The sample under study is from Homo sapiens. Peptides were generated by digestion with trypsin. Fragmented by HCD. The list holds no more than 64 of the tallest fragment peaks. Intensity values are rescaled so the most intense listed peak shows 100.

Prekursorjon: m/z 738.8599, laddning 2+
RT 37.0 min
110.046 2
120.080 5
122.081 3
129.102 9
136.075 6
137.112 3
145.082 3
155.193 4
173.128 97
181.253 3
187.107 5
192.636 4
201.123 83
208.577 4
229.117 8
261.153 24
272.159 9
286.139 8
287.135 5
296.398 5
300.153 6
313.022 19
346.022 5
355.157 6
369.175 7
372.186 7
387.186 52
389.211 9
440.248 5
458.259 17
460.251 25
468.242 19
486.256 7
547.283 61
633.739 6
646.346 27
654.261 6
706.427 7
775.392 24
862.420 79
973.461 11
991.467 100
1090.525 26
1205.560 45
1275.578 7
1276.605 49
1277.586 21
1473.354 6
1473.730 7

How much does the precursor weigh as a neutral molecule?
Mass (neutral) 1475.705 Da, computed as (m/z − 1.00728) × 2.

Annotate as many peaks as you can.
{"261.153": "y2 +NK", "389.211": "y3 +Q", "460.251": "y4 +A", "547.283": "y5 +S", "646.346": "y6 +V", "775.392": "y7 +Q(+0.98)", "862.420": "y8 +S", "991.467": "y9 +E", "1090.525": "y10 +V", "1205.560": "y11 +D", "1276.605": "y12 +A", "201.123": "b2 +SL", "272.159": "b3 +A", "387.186": "b4 +D", "486.256": "b5 +V", "129.102": "y1-18", "372.186": "y3-17", "973.461": "y9-18", "369.175": "b4-18", "468.242": "b5-18", "173.128": "a2", "458.259": "a5", "187.107": "internal VS", "229.117": "internal VE", "286.139": "internal ADV", "287.135": "internal SAQ", "300.153": "internal LAD"}

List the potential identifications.
SLADVESQ(+0.98)VSAQNK
Conf.: near certain, 99%

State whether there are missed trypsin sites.
No, none.

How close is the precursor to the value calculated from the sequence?
The deviation from the calculated m/z of 738.8625 is -3.5 ppm.

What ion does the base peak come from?
The peak at m/z 991.467 belongs to y9, i.e. the last 9 residues (ESQVSAQNK), charge 1+.

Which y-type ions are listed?
y2, y3, y4, y5, y6, y7, y8, y9, y10, y11 and y12.